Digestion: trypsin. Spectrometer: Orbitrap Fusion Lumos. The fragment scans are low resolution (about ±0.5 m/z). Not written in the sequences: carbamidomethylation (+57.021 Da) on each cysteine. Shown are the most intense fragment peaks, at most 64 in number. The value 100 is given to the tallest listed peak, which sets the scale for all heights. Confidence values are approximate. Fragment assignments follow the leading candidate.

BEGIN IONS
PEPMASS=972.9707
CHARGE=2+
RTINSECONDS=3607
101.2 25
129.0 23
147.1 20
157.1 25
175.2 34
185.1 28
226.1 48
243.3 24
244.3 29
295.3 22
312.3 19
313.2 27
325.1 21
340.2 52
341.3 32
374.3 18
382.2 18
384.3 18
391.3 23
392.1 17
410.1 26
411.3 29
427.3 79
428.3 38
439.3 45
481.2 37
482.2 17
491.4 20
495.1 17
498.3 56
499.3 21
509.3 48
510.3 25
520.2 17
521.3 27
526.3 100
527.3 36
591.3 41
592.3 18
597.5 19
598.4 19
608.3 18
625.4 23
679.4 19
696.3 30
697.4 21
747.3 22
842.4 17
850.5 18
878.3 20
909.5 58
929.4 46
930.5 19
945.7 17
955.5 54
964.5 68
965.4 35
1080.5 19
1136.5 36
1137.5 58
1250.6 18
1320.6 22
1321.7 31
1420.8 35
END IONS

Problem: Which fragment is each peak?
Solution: 147.1 -> y1; 391.3 -> y3; 520.2 -> y4; 591.3 -> y5; 964.5 -> y9; 1136.5 -> y11; 1320.6 -> y13; 929.4 -> y18++; 185.1 -> b2; 313.2 -> b3; 427.3 -> b4; 526.3 -> b5; 696.3 -> b7; 243.3 -> y2-NH3; 374.3 -> y3-NH3; 295.3 -> b3-H2O; 410.1 -> b4-NH3; 509.3 -> b5-NH3; 608.3 -> b6-NH3; 679.4 -> b7-NH3; 157.1 -> a2; 498.3 -> a5; 625.4 -> b6 or y12++; 527.3 -> b5 13C; 592.3 -> y5 13C; 965.4 -> y9 13C

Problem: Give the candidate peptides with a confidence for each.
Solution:
1. SPQNVVAIGDSGNDAEMLK 99%

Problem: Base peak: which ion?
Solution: m/z 526.3: b5, the first 5 residues (SPQNV), charge 1+.

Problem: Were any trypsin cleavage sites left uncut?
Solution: No site was missed.

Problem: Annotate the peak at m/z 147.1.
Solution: The annotation at m/z 147.1 is y1, which stands for the last residue (K), charge 1+.

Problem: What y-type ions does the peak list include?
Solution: y1, y3, y4, y5, y9, y11, y13 and y18.